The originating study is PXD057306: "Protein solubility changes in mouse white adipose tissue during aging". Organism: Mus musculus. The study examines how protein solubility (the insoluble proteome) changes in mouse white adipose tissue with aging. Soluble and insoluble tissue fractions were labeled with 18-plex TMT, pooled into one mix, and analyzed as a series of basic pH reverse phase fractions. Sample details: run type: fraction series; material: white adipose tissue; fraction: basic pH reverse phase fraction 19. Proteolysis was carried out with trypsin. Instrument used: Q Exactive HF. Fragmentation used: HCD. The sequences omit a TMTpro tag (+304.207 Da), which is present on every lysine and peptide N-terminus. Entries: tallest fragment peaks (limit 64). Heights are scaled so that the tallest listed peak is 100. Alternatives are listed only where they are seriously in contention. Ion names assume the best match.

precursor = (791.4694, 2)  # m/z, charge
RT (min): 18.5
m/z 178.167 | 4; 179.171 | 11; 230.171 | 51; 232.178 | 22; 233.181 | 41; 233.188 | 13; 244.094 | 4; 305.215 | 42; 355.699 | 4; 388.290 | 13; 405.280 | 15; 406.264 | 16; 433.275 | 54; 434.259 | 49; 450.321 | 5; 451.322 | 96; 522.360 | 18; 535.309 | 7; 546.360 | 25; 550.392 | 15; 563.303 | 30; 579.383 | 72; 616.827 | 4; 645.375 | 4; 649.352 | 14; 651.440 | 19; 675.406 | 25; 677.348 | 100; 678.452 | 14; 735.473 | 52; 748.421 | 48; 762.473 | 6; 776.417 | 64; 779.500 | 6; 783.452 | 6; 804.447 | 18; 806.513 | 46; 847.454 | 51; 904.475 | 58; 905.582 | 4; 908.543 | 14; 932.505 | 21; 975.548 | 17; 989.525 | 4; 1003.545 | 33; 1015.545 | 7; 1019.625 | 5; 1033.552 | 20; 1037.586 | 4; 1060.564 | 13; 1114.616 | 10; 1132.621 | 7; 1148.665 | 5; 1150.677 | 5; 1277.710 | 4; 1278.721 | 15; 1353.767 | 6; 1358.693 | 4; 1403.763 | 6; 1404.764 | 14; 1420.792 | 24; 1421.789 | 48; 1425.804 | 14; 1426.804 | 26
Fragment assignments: 451.322 (y1 +K), 522.360 (y2 +A), 579.383 (y3 +G), 678.452 (y4 +V), 735.473 (y5 +G), 806.513 (y6 +A), 905.582 (y7 +V), 1019.625 (y8 +N), 1148.665 (y9 +E), 434.259 (b1 +E), 563.303 (b2 +E), 677.348 (b3 +N), 776.417 (b4 +V), 847.454 (b5 +A), 904.475 (b6 +G), 1003.545 (b7 +V), 1060.564 (b8 +G), 406.264 (a1), 535.309 (a2), 649.352 (a3), 748.421 (a4), 975.548 (a7), 244.094 (int(EN)), 305.215 (intact tag)
Peptide call: EENVAGVGAK
Estimated confidence: 90%
Molecular formula: C56[13C]14H118N14[15N]4O22
Calculated mass: 1580.9019 Da
Mass error: +14.1 ppm
Precursor neutral mass: 1580.924 Da
Likely also present: QIEEQTVK, 2+, precursor 791.97. Ions: 546.360 (b2), 550.392 (y2), 651.440 (y3), 675.406 (b3), 779.500 (y4), 804.447 (b4), 908.543 (y5), 932.505 (b5), 1033.552 (b6), 1037.586 (y6), 1132.621 (b7), 1150.677 (y7)